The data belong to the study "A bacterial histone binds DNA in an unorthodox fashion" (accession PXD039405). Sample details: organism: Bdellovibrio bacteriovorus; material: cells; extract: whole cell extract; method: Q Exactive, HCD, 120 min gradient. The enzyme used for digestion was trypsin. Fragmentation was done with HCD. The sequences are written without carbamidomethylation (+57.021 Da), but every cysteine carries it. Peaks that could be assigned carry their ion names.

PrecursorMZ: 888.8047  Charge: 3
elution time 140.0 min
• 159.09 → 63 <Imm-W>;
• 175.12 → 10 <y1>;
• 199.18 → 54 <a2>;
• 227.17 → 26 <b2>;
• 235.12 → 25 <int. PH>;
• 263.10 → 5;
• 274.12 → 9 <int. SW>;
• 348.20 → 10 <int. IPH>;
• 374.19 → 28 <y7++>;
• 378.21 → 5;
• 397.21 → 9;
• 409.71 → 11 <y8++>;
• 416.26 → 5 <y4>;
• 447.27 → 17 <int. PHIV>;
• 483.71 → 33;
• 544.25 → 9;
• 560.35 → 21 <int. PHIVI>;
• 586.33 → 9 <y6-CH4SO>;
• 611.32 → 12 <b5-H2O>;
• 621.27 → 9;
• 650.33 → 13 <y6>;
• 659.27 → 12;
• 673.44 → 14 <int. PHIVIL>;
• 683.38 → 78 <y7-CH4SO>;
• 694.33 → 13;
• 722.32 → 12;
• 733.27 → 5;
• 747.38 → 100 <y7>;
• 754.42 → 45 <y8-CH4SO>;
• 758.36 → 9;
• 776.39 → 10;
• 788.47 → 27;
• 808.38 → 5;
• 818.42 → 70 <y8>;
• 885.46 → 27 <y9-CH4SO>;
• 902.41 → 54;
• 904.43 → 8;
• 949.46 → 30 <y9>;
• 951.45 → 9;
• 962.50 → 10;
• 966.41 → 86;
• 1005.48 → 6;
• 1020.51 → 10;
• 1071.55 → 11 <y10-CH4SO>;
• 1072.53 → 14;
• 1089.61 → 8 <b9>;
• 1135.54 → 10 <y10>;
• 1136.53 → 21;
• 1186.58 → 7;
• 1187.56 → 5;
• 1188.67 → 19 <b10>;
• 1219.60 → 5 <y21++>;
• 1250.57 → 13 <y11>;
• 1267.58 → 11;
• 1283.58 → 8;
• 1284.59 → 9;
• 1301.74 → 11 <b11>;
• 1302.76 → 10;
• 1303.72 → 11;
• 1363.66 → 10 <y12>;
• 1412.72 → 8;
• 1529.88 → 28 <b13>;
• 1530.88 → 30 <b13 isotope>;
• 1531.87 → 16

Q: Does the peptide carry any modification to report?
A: Yes. Modification entry: oxidation on M19.

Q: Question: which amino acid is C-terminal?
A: It is arginine (R).

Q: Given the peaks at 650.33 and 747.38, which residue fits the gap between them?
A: The gap comes to 97.05. The residue that fits is proline (P), residue mass 97.05.

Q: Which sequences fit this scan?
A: LIESWIPHIVILDWMAPSM(+15.99)AGLR
Estimated confidence: 99%
Further peaks fit a co-eluting peptide: FDPTTTISAEFGIFGIPM(+15.99)TEEESK, charge 3, m/z 888.42; its peaks: 263.10 (b2); 621.27 (y5); 722.32 (y6); 776.39 (b7); 966.41 (y8); 1267.58 (b12); 1283.58 (y11)